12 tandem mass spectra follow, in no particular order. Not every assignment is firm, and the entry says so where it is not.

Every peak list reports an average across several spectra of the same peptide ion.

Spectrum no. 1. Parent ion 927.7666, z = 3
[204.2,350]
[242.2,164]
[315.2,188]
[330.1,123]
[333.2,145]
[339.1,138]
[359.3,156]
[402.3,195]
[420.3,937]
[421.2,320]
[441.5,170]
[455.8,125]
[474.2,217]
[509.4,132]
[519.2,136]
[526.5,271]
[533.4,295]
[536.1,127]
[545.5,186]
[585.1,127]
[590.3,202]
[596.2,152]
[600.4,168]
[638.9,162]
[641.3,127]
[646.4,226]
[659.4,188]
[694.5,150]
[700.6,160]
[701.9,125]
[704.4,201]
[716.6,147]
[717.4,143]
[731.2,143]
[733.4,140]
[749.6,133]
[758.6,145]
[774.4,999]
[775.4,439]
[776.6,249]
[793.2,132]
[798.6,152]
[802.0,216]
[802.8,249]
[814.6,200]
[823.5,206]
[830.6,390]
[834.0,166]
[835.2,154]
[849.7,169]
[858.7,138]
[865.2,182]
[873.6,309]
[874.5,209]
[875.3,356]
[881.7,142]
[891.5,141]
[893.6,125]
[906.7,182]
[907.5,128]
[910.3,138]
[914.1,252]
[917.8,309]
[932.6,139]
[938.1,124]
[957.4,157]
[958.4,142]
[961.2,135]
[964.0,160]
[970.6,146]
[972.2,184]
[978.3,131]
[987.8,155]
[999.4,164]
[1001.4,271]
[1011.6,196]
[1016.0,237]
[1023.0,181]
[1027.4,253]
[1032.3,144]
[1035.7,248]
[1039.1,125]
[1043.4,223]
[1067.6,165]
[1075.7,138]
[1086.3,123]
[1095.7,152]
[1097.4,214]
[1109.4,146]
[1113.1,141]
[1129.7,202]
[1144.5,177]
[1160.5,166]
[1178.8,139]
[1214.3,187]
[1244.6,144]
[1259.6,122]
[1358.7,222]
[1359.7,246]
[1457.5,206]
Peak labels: 204.2: y2 +GK; 333.2: y3 +E; 420.3: y4 +S; 533.4: y5 +I; 646.4: y6 +L; 774.4: y8 +GA; 873.6: y9 +V; 1129.7: y11 +QQ; 1244.6: y12 +D; 1358.7: y14 +GG; 802.0: y16 2+ +PM(+15.99); 830.6: y17 2+ +G; 590.3: b6; 704.4: b7 +N; 315.2: y3-H2O; 474.2: b5-NH3; 1259.6: b13-NH3; 421.2: y4 13C; 874.5: y9 13C
Putative peptide: ATGM(+15.99)NVNAM(+15.99)LSGPM(+15.99)GGDQQVGALISEGK, 99%
Chemical formula: C112H189N33O43S3 | Order not shown by the fragments: A1-V6, A8-S11, P13-M14, G21-A22, G27-K28

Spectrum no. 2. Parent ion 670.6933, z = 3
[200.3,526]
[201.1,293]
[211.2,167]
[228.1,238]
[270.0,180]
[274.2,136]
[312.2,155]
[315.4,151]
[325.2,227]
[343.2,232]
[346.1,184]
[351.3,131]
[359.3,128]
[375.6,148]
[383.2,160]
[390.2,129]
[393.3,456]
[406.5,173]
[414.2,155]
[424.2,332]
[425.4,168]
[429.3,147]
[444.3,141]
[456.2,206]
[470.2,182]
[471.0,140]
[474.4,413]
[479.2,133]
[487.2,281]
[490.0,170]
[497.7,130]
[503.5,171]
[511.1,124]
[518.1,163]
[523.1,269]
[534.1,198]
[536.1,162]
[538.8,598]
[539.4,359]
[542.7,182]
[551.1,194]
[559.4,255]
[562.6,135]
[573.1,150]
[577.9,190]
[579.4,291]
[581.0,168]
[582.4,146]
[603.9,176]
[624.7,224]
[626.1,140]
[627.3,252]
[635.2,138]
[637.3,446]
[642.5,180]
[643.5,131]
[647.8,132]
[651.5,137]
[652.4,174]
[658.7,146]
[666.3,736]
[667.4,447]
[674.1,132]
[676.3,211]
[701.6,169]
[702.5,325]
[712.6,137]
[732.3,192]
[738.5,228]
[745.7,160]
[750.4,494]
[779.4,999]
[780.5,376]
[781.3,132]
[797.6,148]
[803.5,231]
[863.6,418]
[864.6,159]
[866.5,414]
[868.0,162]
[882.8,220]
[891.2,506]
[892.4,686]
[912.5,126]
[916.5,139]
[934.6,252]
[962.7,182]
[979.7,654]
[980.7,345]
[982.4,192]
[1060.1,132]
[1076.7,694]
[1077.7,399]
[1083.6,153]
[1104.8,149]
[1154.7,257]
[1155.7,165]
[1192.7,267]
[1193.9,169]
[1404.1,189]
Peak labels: 312.2: y2 +HR; 738.5: y6; 866.5: y7 +Q; 979.7: y8 +L; 1404.1: y12; 702.5: y12 2+; 892.4: y15 2+ +YTD; 228.1: b2 +NI; 573.1: b10 2+; 637.3: b11 2+ +Q; 211.2: b2-NH3; 474.4: b4-H2O; 200.3: a2; 980.7: y8 13C
Putative peptide: NIYTDPLN(+0.98)VLQAELLHR, 85%; or N(+0.98)IYTDPLNVLQAELLHR, 10%
Chemical formula: C90H144N24O28 | Order not shown by the fragments: N1-I2, Y3-D5, P6-V9, A12-L15, H16-R17

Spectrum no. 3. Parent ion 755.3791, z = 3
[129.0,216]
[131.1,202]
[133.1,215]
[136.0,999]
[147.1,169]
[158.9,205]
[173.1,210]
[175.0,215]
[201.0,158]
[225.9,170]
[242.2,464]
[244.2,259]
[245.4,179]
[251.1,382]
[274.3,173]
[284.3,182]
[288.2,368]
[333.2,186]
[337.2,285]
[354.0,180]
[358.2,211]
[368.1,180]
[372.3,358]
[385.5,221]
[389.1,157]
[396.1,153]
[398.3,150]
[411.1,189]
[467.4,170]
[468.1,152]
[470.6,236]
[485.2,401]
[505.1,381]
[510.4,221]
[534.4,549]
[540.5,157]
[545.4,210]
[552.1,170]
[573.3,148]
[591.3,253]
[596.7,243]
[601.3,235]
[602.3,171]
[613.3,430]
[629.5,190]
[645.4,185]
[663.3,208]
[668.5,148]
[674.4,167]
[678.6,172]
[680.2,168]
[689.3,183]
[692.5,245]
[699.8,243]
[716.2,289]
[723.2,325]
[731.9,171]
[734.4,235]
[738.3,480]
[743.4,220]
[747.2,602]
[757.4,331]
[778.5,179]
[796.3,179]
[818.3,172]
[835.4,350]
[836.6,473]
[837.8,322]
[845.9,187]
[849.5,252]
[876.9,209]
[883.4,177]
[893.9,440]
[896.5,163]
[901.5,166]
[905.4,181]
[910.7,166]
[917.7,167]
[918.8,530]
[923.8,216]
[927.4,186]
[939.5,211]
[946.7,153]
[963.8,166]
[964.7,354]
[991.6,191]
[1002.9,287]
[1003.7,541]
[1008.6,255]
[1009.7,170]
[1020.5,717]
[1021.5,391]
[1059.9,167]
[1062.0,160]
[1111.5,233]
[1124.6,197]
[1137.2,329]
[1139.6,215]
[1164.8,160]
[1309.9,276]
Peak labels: 147.1: y1 +K; 534.4: y5; 663.3: y6 +E; 734.4: y7 +A; 835.4: y8 +T; 1020.5: y10 +GQ; 244.2: b2 +N(+0.98)Q; 372.3: b3 +Q; 485.2: b4 +L; 796.3: b7 +PLT; 573.3: b10 2+ +VSY; 818.3: y8-NH3; 136.0: immonium Y; 1021.5: y10 13C
Putative peptide: N(+0.98)QQLPLTVSYVGQTAEGAQMK, 99%
Chemical formula: C97H158N26O34S | Order not shown by the fragments: N1-Q2, P5-T7, V8-Y10, G12-Q13, G17-M20

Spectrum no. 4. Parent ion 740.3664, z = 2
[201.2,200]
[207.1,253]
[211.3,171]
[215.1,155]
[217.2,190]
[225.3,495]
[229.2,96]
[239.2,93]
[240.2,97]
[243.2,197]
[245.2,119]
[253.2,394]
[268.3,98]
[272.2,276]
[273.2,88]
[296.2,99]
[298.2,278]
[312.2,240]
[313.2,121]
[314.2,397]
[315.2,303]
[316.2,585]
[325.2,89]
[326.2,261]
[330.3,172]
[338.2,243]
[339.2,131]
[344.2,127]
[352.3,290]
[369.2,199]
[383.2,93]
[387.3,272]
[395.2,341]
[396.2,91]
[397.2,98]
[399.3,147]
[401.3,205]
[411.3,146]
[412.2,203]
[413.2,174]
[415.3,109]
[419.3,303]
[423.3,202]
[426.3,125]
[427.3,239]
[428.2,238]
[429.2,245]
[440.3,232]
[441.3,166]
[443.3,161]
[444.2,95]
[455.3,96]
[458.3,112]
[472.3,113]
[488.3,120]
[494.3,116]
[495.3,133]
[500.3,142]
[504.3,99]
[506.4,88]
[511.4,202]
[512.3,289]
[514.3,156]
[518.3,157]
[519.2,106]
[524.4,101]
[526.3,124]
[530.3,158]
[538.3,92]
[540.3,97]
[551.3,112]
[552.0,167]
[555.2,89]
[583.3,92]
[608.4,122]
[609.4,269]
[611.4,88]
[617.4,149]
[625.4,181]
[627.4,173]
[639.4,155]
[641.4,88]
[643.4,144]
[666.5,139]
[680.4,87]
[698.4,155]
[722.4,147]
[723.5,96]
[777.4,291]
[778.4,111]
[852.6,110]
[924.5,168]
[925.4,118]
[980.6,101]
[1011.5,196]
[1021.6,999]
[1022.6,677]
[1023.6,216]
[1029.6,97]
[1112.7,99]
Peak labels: 207.1: y2 +GM; 338.2: y3 +M; 538.3: y5 +SL; 980.6: y9; 201.2: b2 +LS; 316.2: b3 +D; 429.2: b4 +I; 500.3: b5 +A; 698.4: b7 +PT; 1029.6: b10 +MLS; 298.2: b3-H2O; 411.3: b4-H2O; 680.4: b7-H2O; 924.5: b9-H2O; 1011.5: b10-H2O; 401.3: a4; 472.3: a5; 925.4: b9-H2O 13C
Putative peptide: LSDIAPTMLSLMGM, 90%
Chemical formula: C63H110N14O20S3 | Order not shown by the fragments: L1-S2, P6-T7, M8-L9, G13-M14

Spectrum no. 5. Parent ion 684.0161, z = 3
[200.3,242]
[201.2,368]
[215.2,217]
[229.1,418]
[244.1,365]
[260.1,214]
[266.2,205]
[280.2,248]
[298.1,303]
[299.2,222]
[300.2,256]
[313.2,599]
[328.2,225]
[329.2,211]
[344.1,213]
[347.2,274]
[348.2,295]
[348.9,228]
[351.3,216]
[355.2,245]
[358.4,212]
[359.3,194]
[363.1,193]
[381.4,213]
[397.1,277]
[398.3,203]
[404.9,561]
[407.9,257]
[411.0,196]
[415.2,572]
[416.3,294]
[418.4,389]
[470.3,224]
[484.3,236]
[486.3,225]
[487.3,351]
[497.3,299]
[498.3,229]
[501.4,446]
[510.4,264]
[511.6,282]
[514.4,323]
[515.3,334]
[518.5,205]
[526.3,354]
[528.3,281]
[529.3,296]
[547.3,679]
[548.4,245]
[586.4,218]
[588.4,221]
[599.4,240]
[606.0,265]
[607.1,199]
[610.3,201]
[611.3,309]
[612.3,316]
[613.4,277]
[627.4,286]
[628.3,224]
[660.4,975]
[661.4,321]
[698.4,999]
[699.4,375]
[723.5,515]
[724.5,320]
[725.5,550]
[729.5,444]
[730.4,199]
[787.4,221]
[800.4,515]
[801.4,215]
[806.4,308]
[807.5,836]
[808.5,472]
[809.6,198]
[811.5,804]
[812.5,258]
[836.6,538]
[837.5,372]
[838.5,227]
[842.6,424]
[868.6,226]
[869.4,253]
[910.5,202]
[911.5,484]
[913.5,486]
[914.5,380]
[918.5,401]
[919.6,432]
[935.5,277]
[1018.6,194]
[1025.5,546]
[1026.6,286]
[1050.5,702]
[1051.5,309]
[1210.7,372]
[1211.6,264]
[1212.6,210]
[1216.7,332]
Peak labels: 260.1: y2 +LK; 347.2: y3 +S; 418.4: y4 +A; 547.3: y5 +E; 660.4: y6 +I; 807.5: y7 +F; 935.5: y8 +Q; 1050.5: y9 +D; 515.3: b5; 800.4: b8 +LDG; 529.3: y5-H2O; 328.2: b3-NH3; 869.4: b9-H2O; 548.4: y5 13C; 661.4: y6 13C; 801.4: b8 13C; 808.5: y7 13C; 1051.5: y9 13C
Putative peptide: N(+0.98)TQAVLDGSLDQFIEASLK, 99%
Chemical formula: C89H144N22O33 | Order not shown by the fragments: N1-V5, L6-G8, S9-L10, L18-K19

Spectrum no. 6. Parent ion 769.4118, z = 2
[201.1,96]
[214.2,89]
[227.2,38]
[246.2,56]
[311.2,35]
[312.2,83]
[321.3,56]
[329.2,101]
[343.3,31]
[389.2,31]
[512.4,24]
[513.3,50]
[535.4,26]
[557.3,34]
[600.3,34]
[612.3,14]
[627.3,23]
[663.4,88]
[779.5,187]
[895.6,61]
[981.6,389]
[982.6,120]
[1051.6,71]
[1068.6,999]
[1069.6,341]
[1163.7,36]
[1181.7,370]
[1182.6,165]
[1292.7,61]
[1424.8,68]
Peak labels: 779.5: y7; 981.6: y9 +SD; 1068.6: y10 +S; 1181.7: y11 +L; 1424.8: y13 +DQ; 557.3: b5; 535.4: y5-NH3; 663.4: y6-NH3; 1051.6: y10-NH3; 1163.7: y11-H2O; 627.3: b6-NH3; 329.2: a3; 201.1: a2 or y2-NH3; 982.6: y9 13C; 1069.6: y10 13C; 1182.6: y11 13C
Putative peptide: IDQLSSDVQTL(+6.02)NAK, 90%
Chemical formula: C58[13C]6H110N18O25 | Order not shown by the fragments: D2-Q3, S6-D7, V8-K14

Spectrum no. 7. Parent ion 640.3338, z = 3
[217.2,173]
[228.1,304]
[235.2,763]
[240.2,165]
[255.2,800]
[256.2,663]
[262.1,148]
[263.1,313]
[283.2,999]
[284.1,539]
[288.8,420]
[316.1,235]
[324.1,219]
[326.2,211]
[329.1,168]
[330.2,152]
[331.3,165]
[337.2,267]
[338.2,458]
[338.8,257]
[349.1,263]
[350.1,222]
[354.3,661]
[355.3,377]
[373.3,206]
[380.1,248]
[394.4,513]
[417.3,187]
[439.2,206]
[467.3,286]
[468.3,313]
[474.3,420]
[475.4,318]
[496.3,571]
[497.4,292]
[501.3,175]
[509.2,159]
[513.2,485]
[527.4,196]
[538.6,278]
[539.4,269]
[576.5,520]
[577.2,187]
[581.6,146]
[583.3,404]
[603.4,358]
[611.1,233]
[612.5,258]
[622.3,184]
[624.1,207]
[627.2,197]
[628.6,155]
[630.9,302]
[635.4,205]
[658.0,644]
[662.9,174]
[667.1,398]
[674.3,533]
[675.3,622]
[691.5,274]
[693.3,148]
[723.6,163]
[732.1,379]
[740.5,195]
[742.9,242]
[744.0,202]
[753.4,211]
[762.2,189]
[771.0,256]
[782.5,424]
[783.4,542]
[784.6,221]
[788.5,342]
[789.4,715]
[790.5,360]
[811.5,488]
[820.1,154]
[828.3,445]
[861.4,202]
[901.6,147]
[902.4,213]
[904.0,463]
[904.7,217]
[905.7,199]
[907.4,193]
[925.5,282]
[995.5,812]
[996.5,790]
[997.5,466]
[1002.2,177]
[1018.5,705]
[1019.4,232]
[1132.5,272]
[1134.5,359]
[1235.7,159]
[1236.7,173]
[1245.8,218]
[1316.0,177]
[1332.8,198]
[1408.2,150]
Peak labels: 373.3: y3 +PTR; 474.3: y4 +T; 603.4: y5 +E; 674.3: y6 +A; 789.4: y7 +D; 1018.5: y9 +ND; 326.2: b3 +PVE; 439.2: b4 +L; 576.5: b5 +H; 288.8: b5 2+; 675.3: b6 +V; 788.5: b7 +L; 901.6: b8 +L; 1245.8: b11 +NDD; 723.6: b13 2+ +AE; 790.5: y7 13C; 1019.4: y9 13C
Putative peptide: PVELHVLLNDDAETPTR, 99%
Chemical formula: C83H135N23O29 | Order not shown by the fragments: P1-E3, N9-D10, P15-R17

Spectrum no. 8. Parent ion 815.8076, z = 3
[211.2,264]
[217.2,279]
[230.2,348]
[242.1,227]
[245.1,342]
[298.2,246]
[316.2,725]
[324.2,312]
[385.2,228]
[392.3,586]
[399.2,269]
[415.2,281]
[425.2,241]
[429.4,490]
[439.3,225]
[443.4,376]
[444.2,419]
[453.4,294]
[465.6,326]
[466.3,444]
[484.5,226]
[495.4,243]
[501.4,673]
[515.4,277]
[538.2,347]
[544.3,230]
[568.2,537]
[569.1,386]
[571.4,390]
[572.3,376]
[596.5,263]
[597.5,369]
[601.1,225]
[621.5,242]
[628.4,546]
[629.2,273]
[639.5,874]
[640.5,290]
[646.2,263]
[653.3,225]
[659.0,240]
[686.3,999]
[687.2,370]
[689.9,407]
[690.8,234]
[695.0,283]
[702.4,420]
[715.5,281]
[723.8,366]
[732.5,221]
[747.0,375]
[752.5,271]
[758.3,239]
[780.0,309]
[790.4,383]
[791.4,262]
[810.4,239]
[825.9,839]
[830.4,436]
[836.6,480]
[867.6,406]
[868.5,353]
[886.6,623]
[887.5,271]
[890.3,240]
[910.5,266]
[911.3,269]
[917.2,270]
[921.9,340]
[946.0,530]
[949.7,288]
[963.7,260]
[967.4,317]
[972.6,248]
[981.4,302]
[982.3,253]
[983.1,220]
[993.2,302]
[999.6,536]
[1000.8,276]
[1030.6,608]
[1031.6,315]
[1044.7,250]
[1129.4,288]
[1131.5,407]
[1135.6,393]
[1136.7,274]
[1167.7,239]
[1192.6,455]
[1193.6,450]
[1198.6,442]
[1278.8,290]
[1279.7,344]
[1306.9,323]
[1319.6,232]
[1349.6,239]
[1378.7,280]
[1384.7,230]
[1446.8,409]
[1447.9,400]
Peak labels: 639.5: y5; 752.5: y6 +L; 867.6: y7 +D; 1030.6: y8 +Y; 1278.8: y10 +FT; 1349.6: y11 +A; 1446.8: y12 +P; 723.8: y12 2+; 886.6: b8; 999.6: b9 +I; 1167.7: b11 +PA; 790.4: b14 2+ +FTY; 621.5: y5-H2O; 392.3: b4-H2O; 1131.5: y9 or y19 2+; 640.5: y5 13C; 887.5: b8 13C; 1031.6: y8 13C; 1447.9: y12 13C
Putative peptide: AIKPL(+6.02)IEDIPAFTYDLPL(+6.02)LYK, 90%
Chemical formula: C107[13C]12H185N23O31 | Order not shown by the fragments: A1-D8, F12-T13, P17-K21

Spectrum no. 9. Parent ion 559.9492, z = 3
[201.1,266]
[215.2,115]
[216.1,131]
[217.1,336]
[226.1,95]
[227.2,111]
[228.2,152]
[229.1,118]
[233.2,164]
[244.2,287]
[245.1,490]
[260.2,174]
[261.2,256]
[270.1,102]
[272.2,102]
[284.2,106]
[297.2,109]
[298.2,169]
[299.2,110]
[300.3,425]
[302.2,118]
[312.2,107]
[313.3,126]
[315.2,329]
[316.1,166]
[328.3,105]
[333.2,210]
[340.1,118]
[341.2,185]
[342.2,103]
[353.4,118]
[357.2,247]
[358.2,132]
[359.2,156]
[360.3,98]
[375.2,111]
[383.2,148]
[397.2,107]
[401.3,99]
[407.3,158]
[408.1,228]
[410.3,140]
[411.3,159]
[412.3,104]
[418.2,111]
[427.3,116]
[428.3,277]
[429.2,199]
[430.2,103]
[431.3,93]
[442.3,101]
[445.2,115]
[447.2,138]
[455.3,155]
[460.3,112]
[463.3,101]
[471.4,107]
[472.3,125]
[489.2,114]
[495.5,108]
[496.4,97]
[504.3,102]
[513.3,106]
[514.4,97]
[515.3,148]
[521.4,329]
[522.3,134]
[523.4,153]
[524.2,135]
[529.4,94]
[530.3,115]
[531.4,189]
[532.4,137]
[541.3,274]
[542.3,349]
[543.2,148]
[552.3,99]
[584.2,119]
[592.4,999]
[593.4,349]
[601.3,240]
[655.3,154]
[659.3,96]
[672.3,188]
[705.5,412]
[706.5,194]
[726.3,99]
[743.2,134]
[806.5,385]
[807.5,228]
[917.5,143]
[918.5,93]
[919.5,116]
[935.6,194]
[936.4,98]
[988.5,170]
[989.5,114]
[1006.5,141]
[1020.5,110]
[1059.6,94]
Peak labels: 260.2: y2 +LK; 407.3: y3 +F; 521.4: y4 +N; 592.4: y5 +A; 705.5: y6 +L; 806.5: y7 +T; 935.6: y8 +E; 1006.5: y9 +A; 244.2: b2 +NE; 357.2: b3 +L; 472.3: b4 +N(+0.98); 601.3: b5 +E; 672.3: b6 +A; 226.1: b2-H2O; 455.3: b4-NH3; 216.1: a2; 522.3: y4 13C; 593.4: y5 13C; 706.5: y6 13C; 807.5: y7 13C; 936.4: y8 13C
Putative peptide: NELN(+0.98)EAAETLANFLK, 95%; or N(+0.98)ELNEAAETLANFLK, 5%
Chemical formula: C73H116N18O27 | Order not shown by the fragments: N1-E2, L14-K15

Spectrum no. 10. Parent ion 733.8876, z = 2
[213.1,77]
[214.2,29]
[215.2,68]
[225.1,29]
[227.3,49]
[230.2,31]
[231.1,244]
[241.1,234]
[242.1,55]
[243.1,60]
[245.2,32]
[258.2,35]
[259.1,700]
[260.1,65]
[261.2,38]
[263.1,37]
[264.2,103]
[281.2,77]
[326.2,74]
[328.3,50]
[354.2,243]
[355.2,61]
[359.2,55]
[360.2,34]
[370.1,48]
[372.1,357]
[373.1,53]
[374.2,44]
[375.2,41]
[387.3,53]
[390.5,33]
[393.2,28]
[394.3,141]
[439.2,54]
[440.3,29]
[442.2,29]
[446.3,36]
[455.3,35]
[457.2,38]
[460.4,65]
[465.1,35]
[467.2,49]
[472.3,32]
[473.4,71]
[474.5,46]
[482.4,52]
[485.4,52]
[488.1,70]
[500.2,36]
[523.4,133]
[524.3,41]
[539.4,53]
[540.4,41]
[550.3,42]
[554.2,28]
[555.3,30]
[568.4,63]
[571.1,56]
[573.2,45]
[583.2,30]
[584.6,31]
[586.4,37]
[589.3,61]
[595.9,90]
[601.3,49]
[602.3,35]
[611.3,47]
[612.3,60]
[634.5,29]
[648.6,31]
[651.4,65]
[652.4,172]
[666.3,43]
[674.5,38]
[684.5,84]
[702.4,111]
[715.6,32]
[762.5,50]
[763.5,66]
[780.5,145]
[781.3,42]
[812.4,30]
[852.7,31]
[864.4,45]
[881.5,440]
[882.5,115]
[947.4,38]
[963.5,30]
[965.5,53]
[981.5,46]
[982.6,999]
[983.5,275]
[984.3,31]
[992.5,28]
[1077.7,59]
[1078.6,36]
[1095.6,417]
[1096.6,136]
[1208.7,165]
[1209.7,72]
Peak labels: 394.3: y3 +L(+6.02)QK; 523.4: y4 +E; 652.4: y5 +E; 780.5: y6 +Q; 881.5: y7 +T; 982.6: y8 +T; 1095.6: y9 +L; 1208.7: y10 +L; 259.1: b2 +EE; 372.1: b3 +L; 485.4: b4 +L; 586.4: b5 +T; 258.2: y2-NH3; 762.5: y6-H2O; 763.5: y6-NH3; 864.4: y7-NH3; 965.5: y8-NH3; 595.9: y10-H2O 2+; 241.1: b2-H2O; 354.2: b3-H2O; 467.2: b4-H2O; 568.4: b5-H2O; 231.1: a2; 373.1: b3 13C; 524.3: y4 13C; 781.3: y6 13C; 882.5: y7 13C; 983.5: y8 13C; 1096.6: y9 13C; 1209.7: y10 13C
Putative peptide: EELLTTQEEL(+6.02)QK, 99%
Chemical formula: C56[13C]6H105N15O25 | Order not shown by the fragments: L10-K12

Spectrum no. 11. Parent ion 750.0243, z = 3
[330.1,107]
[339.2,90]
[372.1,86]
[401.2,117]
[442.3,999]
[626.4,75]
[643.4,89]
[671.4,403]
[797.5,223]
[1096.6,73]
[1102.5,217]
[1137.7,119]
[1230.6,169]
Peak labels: 671.4: y6; 1102.5: y10; 1230.6: y11 +Q; 372.1: b3-H2O; 643.4: b6-H2O
Putative peptide: (+42.01)-MDTSLAEEVQQTMATLAPNR, 60%

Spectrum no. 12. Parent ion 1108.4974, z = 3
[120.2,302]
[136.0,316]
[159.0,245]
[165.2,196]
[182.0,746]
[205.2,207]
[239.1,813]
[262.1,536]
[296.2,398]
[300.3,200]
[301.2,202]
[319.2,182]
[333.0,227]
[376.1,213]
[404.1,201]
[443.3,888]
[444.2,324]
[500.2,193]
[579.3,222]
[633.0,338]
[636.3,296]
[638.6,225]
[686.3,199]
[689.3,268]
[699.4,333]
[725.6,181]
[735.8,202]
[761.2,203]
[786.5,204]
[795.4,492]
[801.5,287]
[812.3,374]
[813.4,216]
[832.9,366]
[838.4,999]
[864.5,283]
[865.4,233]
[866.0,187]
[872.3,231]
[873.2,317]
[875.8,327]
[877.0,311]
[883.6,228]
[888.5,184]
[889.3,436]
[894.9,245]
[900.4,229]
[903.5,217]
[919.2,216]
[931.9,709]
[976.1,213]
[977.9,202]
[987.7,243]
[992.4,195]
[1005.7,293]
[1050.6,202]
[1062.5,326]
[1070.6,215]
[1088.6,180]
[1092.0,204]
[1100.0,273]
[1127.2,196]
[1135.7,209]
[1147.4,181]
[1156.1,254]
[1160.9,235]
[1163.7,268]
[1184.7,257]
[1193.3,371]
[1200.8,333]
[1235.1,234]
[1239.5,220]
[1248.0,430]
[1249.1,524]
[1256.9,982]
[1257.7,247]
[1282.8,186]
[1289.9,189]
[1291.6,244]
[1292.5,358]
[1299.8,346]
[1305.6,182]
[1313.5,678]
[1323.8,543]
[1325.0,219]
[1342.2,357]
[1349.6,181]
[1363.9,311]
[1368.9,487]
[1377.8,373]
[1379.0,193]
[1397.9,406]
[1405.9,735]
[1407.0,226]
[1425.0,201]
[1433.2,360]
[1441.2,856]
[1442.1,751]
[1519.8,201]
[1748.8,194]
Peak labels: 182.0: y1 +Y; 239.1: y2 +G; 296.2: y3 +G; 443.3: y4 +F; 699.4: y8; 812.3: y9 +L; 872.3: b7; 1088.6: b9 +DT; 1292.5: b11 +GF; 1519.8: b13 +IN; 1748.8: b15 +NN(+0.98); 1135.7: b20 2+; 1256.9: b22 2+ +NQ; 1313.5: b23 2+ +L; 875.8: b23 3+; 1405.9: b26 2+ +GAG; 1070.6: b9-H2O; 866.0: b15-H2O 2+; 120.2: immonium F; 136.0: immonium Y; 159.0: immonium W; 813.4: y9 13C
Putative peptide: LGWSQYHDTGFINNN(+0.98)GPTHENQLGAGAFGGY, 80%; or LGWSQYHDTGFINN(+0.98)NGPTHENQLGAGAFGGY, 10%; or LGWSQYHDTGFIN(+0.98)NNGPTHENQLGAGAFGGY, 5%

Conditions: Sample: Escherichia coli. The method of fragmentation was HCD. MS2 resolution: low (0.5 m/z tolerance).